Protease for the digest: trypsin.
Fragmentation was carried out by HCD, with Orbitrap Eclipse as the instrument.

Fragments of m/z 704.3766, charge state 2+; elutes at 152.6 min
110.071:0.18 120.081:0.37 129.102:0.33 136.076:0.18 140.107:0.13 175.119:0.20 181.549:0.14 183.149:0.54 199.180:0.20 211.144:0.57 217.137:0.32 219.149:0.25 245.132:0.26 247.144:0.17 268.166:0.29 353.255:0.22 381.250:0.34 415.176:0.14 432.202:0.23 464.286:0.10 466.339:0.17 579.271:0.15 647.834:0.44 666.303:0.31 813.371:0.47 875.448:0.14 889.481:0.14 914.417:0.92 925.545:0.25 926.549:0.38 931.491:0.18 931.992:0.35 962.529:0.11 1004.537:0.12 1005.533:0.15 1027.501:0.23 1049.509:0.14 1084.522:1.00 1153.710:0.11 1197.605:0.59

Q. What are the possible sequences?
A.
#1 LPLGLTFSFPC(cam)R	99%

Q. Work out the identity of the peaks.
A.
| m/z | ion |
|---|---|
| 120.081 | imm. F |
| 175.119 | y1 |
| 183.149 | a2 |
| 211.144 | b2 |
| 268.166 | int PLG |
| 353.255 | a4 |
| 381.250 | b4 |
| 415.176 | y3-NH3 |
| 432.202 | y3 |
| 579.271 | y4 |
| 647.834 | y11^2 |
| 666.303 | y5 |
| 813.371 | y6 |
| 914.417 | y7 |
| 1027.501 | y8 |
| 1084.522 | y9 |
| 1197.605 | y10 |